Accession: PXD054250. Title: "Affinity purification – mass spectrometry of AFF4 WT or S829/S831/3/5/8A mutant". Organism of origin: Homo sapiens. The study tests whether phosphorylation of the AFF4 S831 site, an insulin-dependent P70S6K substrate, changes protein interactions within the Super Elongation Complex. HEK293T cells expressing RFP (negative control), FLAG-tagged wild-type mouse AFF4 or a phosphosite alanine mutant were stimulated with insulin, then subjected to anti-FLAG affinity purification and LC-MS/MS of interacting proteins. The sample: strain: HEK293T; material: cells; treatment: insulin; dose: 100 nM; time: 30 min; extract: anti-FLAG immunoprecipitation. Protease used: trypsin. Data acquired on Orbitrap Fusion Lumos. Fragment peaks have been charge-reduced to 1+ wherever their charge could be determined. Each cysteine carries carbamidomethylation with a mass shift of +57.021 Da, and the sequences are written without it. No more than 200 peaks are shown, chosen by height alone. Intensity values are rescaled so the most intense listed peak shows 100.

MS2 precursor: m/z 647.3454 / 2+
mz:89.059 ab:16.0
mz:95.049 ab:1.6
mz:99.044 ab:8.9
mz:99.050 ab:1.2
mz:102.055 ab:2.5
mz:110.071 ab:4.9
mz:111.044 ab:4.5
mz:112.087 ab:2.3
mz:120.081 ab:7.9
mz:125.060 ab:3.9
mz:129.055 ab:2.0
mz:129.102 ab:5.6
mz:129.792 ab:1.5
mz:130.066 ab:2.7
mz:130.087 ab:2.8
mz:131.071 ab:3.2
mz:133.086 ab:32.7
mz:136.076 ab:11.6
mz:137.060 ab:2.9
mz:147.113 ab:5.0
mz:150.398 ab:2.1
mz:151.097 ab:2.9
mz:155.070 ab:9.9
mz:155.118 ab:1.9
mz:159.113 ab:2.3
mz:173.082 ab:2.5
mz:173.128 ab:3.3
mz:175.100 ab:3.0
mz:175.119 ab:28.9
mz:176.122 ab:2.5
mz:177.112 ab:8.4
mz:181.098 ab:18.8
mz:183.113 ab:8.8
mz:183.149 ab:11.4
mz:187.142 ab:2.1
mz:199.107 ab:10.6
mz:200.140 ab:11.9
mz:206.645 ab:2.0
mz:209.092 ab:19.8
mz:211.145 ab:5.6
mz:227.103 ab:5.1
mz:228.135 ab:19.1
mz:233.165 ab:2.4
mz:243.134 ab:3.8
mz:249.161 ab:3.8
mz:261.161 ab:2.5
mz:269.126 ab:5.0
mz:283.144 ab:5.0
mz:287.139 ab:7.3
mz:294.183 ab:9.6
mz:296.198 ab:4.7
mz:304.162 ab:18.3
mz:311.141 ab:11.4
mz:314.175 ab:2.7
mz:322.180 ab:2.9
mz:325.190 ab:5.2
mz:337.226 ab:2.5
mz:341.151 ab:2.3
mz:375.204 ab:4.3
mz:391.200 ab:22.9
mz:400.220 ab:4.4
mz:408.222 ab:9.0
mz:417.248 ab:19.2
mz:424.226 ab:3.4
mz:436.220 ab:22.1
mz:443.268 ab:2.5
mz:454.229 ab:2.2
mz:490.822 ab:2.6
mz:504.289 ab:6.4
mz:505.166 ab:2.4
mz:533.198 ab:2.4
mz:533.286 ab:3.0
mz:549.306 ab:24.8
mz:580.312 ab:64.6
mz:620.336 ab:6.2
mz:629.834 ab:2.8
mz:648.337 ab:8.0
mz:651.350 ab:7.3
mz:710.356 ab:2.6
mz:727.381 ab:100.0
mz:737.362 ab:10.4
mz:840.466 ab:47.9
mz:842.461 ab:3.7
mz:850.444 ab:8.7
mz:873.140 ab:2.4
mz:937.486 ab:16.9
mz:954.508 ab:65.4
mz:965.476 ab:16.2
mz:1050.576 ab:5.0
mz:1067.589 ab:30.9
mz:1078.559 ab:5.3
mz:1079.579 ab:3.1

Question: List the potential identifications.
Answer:
#1 EPLNLFYIER, probability 0.99

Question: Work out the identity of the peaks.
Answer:
* 175.119 = y1
* 304.162 = y2
* 417.248 = y3
* 580.312 = y4
* 727.381 = y5
* 840.466 = y6
* 954.508 = y7
* 1067.589 = y8
* 227.103 = b2
* 454.229 = b4
* 287.139 = y2-NH3
* 400.220 = y3-NH3
* 710.356 = y5-NH3
* 937.486 = y7-NH3
* 1050.576 = y8-NH3
* 209.092 = b2-H2O
* 322.180 = b3-H2O
* 436.220 = b4-H2O
* 549.306 = b5-H2O
* 102.055 = a1
* 199.107 = a2
* 183.149 = int(PL-CO)
* 200.140 = int(LN-CO)
* 211.145 = int(PL)
* 228.135 = int(LN)
* 233.165 = int(LF-CO)
* 243.134 = int(IE)
* 261.161 = int(LF)
* 283.144 = int(FY-CO)
* 311.141 = int(FY)
* 325.190 = int(PLN)
* 375.204 = int(NLF)
* 424.226 = int(LFY)
* 112.087 = immonium R-NH3
* 120.081 = immonium F
* 136.076 = immonium Y
* 176.122 = y1 13C

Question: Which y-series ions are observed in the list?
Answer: y1, y2, y3, y4, y5, y6, y7 and y8.

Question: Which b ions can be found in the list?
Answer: b2 and b4.

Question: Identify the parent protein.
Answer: Desmocollin-3 (DSC3, Q14574), residues 181 to 190.

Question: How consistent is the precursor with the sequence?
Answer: The deviation from the calculated m/z of 647.3455 is -0.2 ppm.